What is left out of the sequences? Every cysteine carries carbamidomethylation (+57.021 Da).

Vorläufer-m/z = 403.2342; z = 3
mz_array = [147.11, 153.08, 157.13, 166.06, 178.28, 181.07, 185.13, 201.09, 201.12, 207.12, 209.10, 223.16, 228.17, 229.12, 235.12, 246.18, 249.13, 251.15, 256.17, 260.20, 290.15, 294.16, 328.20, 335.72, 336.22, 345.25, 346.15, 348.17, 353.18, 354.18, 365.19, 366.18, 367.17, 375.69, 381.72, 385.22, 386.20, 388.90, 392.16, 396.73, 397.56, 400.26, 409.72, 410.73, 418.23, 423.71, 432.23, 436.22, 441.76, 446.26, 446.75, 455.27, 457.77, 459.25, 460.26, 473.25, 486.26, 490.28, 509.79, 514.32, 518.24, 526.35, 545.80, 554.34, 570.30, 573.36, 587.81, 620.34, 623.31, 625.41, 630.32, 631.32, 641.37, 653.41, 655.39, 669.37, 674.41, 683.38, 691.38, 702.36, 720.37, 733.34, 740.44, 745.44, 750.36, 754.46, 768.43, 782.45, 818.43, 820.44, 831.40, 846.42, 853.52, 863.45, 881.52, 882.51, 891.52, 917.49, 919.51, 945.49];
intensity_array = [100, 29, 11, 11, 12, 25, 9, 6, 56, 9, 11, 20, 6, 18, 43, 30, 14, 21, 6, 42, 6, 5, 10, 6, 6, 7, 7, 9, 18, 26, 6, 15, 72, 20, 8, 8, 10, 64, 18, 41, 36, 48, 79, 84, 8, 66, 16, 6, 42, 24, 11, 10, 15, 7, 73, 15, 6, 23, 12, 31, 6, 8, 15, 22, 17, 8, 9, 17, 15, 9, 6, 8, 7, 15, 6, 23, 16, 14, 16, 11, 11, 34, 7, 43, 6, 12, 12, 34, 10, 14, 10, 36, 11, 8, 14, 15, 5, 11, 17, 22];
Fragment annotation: y1 +K = 147.11, y2 +V = 246.18, y3 +V = 345.25, y7^2 = 400.26, y8^2 +D = 457.77, y9^2 +L = 514.32, b1 +[Carbamyl]-H = 181.07, b2 +L = 294.16, b6 = 750.36, b6^2 = 375.69, b7 +I = 863.45, b7^2 = 432.23, y2-H2O = 228.17, b6-NH3 = 733.34, b6-NH3^2 = 367.17, b7-NH3 = 846.42, b7-NH3^2 = 423.71, b8-NH3 = 945.49, b8-NH3^2 = 473.25, a1 = 153.08, parent-NH3^3 = 397.56, internal GRQI = 455.27
Possible sequences:
#1 [Carbamyl]-HLDGRQIVVK, strong, 85%
Modified residues: carbamylation on the N-terminus; Formula: C52H90N18O15; Monoisotopic mass: 1206.6833 Da; Share of listed intensity explained: 31%; Bond coverage: 7 of 9; Protein: DnaJ homolog subfamily A member 2 (DNAJA2, O60884); Species: Homo sapiens; Residues the ladder does not order: G4-Q6

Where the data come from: The study covers Homo sapiens and Mus musculus. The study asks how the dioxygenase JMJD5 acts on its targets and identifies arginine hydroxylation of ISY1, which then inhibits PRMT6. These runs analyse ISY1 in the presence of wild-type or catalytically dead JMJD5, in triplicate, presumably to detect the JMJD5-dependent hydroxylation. Recorded for this sample: genotype: JMJD5 catalytically dead mutant. Enzyme: trypsin. Mass spectrometer Orbitrap Fusion Lumos, fragmentation HCD.